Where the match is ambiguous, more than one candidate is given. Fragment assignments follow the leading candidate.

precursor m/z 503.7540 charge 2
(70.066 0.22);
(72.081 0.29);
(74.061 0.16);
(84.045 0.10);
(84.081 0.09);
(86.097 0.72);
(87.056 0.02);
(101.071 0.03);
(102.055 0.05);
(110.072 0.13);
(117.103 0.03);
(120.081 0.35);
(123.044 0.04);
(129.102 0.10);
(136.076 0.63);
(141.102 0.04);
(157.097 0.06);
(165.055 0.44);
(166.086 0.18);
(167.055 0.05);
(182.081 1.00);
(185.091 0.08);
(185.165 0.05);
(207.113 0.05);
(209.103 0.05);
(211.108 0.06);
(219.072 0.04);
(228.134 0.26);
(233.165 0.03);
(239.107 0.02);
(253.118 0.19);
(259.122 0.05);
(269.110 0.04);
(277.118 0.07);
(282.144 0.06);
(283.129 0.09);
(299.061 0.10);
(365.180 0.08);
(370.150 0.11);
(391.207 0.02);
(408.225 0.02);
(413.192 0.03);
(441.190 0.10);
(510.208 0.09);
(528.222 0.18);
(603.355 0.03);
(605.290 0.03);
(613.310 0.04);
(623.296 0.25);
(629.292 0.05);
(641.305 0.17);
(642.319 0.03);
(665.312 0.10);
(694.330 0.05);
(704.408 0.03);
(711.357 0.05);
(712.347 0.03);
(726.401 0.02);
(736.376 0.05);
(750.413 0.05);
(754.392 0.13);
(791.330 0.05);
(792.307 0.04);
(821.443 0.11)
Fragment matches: 182.081 is y1 +Y; 253.118 is y2 +A; 370.150 is b3 +TMH; 441.190 is b4 +A; 528.222 is b5 +S; 641.305 is b6 +I; 754.392 is b7 +L; 510.208 is b5-H2O; 623.296 is b6-H2O; 736.376 is b7-H2O; 74.061 is a1; 413.192 is a4; 613.310 is a6; 209.103 is internal HA; 86.097 is imm(L/I); 110.072 is imm(H); 136.076 is imm(Y)
Proposed sequence: TMHASILAY (prob. 99%)
Mods: none | Formula: C45H71N11O13S | Protein match: Exportin-1 (XPO1, O14980) | Position in protein: 940-948 | Protein's organism: Homo sapiens | Precursor neutral mass: 1005.493 Da | Stretches of unproven order: T1-H3

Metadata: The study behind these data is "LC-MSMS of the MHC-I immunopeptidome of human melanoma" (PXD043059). Organism: Homo sapiens. Experimental condition: extract: MHC class I immunoprecipitated peptides. Enzyme: none (no digestion step). Source instrument: orbitrap.